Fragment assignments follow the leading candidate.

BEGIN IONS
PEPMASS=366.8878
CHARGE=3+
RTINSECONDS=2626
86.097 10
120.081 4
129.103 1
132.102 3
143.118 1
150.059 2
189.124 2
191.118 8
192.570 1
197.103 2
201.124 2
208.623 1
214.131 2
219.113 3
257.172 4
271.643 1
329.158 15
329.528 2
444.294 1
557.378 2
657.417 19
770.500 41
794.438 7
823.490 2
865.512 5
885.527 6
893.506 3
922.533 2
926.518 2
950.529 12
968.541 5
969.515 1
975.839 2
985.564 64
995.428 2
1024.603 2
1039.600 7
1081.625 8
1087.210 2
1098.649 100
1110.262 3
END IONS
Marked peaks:
- 86.097: immonium L/I
- 132.102: y1
- 189.124: y2
- 197.103: b2-17
- 214.131: b2
- 271.643: b5^2
- 329.158: b3
- 444.294: y4
- 557.378: y5
- 770.500: y7
- 794.438: b7-17
- 885.527: y8
- 893.506: b8-17
- 950.529: b9-17
- 1024.603: y9-17
- 1098.649: parent
Peptide call: GRDGRLRVGL, 0.99
Modifications: none | Chemical formula: C45H83N19O13 | Precursor error: -0.2 ppm | Intensity explained: 58% | Species: Homo sapiens | Observed mass: 1097.642 Da | Residues the ladder does not order: G1-R2, G4-R5, R7-V8

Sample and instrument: Species: Homo sapiens. Experimental condition: material: lung tumor tissue; clinical group: non-small cell lung carcinoma; extract: MHC class I immunoprecipitation (W6/32), eluted peptides. Which protease was used? None; the peptides were measured undigested. The instrument in this experiment was orbitrap.